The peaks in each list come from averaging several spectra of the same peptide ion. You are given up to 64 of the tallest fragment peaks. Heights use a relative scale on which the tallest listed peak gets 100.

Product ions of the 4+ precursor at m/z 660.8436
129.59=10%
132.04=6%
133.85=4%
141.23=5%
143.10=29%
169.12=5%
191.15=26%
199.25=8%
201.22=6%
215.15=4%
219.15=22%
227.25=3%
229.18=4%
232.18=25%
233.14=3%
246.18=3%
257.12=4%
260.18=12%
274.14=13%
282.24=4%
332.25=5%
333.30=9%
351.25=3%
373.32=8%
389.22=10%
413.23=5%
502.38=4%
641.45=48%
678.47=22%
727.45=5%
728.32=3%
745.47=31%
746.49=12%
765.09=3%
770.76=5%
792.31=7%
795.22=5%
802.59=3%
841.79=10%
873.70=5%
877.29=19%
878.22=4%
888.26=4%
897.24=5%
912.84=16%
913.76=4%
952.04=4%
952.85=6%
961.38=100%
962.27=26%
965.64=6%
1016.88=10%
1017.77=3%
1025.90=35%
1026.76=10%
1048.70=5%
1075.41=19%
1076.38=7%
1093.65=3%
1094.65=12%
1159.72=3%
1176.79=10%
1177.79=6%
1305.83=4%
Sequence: SMLC(cam)VEPAAVERPITLKPGEEWK (high, 99%)
Mods: carbamidomethylation on C4 | Calculated monoisotopic mass: 2639.3451 Da | Intensity explained: 54%
Marked peaks:
129.59=10% "?"
132.04=6% "?"
133.85=4% "?"
141.23=5% "?"
143.10=29% "?"
169.12=5% "?"
191.15=26% "a2"
199.25=8% "?"
201.22=6% "b2-H2O"
215.15=4% "?"
219.15=22% "b2"
227.25=3% "?"
229.18=4% "?"
232.18=25% "?"
233.14=3% "?"
246.18=3% "?"
257.12=4% "?"
260.18=12% "?"
274.14=13% "?"
282.24=4% "?"
332.25=5% "b3"
333.30=9% "y2"
351.25=3% "?"
373.32=8% "y6 2+"
389.22=10% "?"
413.23=5% "?"
502.38=4% "?"
641.45=48% "y17 3+"
678.47=22% "?"
727.45=5% "?"
728.32=3% "?"
745.47=31% "y6"
746.49=12% "y6 isotope"
765.09=3% "?"
770.76=5% "?"
792.31=7% "y13 2+"
795.22=5% "?"
802.59=3% "?"
841.79=10% "y14 2+"
873.70=5% "y7"
877.29=19% "y15 2+"
878.22=4% "?"
888.26=4% "?"
897.24=5% "?"
912.84=16% "y16 2+"
913.76=4% "?"
952.04=4% "?"
952.85=6% "?"
961.38=100% "y17 2+"
962.27=26% "?"
965.64=6% "?"
1016.88=10% "b19-H2O 2+ or y18-H2O 2+"
1017.77=3% "?"
1025.90=35% "y18 2+ or b19 2+"
1026.76=10% "?"
1048.70=5% "?"
1075.41=19% "y19 2+"
1076.38=7% "?"
1093.65=3% "?"
1094.65=12% "?"
1159.72=3% "?"
1176.79=10% "?"
1177.79=6% "?"
1305.83=4% "?"

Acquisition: Organism(s): Zea mays. Fragmentation method: HCD. Fragments were measured at unit resolution, so match them within 0.5 m/z.